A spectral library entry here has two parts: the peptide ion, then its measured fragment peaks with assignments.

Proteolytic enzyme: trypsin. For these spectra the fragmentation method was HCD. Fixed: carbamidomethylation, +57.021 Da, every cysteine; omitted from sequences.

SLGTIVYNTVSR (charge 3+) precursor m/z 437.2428
'110.072' '21'
'120.081' '30'
'129.102' '13'
'130.066' '9'
'130.086' '9'
'136.076' '89' "imm. Y"
'147.113' '12'
'158.093' '14' "y1-NH3"
'159.091' '29'
'173.129' '100' "a2"
'175.119' '45' "y1"
'185.165' '9'
'187.144' '10'
'199.180' '16'
'201.124' '39' "b2"
'227.176' '9'
'229.119' '9'
'245.125' '9' "y2-NH3"
'254.149' '27'
'262.151' '16' "y2"
'267.109' '13'
'272.166' '10'
'274.188' '9'
'317.219' '11'
'341.181' '15' "b4-H2O"
'359.192' '9' "b4"
'361.220' '21' "y3"
'389.253' '14'
'432.247' '8'
'462.268' '23' "y4"
'502.335' '18'
'558.297' '12' "y5-H2O"
'559.288' '10' "y5-NH3"
'576.310' '26' "y5"
'644.400' '13'
'721.359' '13' "y6-H2O"
'722.350' '14' "y6-NH3"
'739.377' '20' "y6"
'759.425' '12'
'838.438' '9' "y7"
ID confidence: 99%